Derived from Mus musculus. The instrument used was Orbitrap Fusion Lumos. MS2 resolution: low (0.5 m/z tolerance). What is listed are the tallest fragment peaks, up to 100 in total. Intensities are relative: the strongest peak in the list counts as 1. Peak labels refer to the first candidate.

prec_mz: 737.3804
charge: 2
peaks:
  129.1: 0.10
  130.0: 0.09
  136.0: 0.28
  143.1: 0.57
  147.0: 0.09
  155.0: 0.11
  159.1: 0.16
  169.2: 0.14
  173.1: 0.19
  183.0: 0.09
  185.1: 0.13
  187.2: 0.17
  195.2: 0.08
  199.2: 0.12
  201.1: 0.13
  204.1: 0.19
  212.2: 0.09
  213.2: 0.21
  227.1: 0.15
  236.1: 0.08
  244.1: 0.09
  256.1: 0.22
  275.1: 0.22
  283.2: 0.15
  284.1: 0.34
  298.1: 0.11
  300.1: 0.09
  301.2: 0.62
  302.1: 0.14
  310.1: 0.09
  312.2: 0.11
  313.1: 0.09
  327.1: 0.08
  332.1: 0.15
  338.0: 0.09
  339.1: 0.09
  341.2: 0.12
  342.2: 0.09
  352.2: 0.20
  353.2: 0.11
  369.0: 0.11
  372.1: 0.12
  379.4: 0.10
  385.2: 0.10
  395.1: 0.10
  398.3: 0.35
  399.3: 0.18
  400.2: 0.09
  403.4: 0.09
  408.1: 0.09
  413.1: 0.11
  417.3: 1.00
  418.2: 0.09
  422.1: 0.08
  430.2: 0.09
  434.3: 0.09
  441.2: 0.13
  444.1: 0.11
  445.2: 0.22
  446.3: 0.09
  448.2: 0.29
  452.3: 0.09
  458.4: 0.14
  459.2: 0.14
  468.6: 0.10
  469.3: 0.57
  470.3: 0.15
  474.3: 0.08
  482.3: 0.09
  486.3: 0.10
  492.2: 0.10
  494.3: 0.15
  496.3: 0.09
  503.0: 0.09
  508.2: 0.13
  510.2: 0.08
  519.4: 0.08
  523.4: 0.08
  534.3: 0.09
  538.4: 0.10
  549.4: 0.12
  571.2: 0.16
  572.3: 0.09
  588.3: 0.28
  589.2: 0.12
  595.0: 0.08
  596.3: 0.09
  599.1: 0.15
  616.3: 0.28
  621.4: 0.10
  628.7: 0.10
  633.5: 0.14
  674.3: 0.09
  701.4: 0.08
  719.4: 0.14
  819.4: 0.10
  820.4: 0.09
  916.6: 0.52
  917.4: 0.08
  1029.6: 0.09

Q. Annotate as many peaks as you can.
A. 147.0 [y1 +K], 204.1 [y2 +G], 301.2 [y3 +P], 448.2 [y4 +F], 519.4 [y5 +A], 819.4 [y7 +WN], 916.6 [y8 +P], 1029.6 [y9 +I], 275.1 [b2 +(-nh3)-QY], 332.1 [b3 +G], 445.2 [b4 +I], 129.1 [y1-H2O], 284.1 [y3-NH3], 430.2 [y4-H2O], 616.3 [y6-NH3], 417.3 [a4], 136.0 [imm Y], 159.1 [imm W], 917.4 [y8 13C]

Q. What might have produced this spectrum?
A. (-nh3)-QYGIIPWNAFPGK
Assignment confidence: 0.99

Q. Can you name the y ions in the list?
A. y1, y2, y3, y4, y5, y7, y8 and y9.